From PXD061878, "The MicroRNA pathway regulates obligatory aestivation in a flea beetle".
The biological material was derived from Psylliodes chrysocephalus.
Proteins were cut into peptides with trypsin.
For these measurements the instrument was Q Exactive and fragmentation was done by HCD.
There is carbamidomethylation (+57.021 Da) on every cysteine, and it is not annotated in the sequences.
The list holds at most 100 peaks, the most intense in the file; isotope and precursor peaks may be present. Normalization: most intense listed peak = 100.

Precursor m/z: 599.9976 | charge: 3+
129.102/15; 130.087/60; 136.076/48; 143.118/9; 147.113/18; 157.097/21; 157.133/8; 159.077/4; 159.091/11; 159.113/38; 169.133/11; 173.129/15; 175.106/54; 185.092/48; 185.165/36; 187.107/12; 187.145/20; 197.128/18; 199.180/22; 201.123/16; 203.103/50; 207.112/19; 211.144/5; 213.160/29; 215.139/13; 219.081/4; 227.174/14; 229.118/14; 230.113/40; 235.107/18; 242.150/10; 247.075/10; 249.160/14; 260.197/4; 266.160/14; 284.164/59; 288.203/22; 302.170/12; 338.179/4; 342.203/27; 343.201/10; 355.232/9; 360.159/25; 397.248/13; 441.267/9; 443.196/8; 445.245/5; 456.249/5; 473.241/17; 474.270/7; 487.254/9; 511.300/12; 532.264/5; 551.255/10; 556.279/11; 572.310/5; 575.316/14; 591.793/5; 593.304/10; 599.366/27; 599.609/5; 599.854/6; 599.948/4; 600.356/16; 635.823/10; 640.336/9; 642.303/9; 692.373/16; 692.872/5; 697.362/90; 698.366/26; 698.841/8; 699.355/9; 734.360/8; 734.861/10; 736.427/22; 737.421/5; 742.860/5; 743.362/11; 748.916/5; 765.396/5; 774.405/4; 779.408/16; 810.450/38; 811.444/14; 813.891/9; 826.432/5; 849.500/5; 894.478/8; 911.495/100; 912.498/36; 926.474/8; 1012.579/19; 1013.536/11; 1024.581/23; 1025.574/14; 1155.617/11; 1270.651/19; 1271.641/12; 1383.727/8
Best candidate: TTVLLDMITLGENIHK
Confidence: almost certain
PTMs: none
Calculated monoisotopic mass: 1796.9706 Da
Precursor error: +0.2 ppm
Intensity explained: 62%
Backbone bonds with an ion: 13 of 15
Protein match: Uncharacterized protein (PSYICH_LOCUS2493, A0A9P0CHA6)
Protein positions: 44-59
Taxon: Psylliodes chrysocephalus
Peptide ends: one end was not made by the enzyme
Identified fragments: 129.102 (y1-H2O); 130.087 (y1-NH3); 147.113 (y1); 173.129 (internal TV-CO); 175.106 (a2); 185.092 (b2-H2O); 185.165 (internal VL-CO); 187.145 (internal IT-CO); 197.128 (internal IT-H2O); 199.180 (internal LL-CO); 201.123 (internal TV); 203.103 (b2); 213.160 (internal VL); 215.139 (internal IT); 219.081 (internal DM-CO); 227.174 (internal LL); 229.118 (internal LD); 247.075 (internal DM); 266.160 (y2-H2O); 284.164 (b3-H2O); 302.170 (b3); 342.203 (internal LLD); 360.159 (internal LDM); 397.248 (y3); 441.267 (internal VLLD); 456.249 (y8++); 473.241 (internal LLDM); 511.300 (y4); 635.823 (y11++); 640.336 (y5); 692.373 (y12++); 692.872 (y12++ M+1); 697.362 (y6); 698.366 (y6 M+1); 748.916 (y13++); 774.405 (b7); 810.450 (y7); 826.432 (b15++); 894.478 (y8-NH3); 911.495 (y8); 912.498 (y8 M+1); 1024.581 (y9); 1155.617 (y10); 1270.651 (y11); 1383.727 (y12)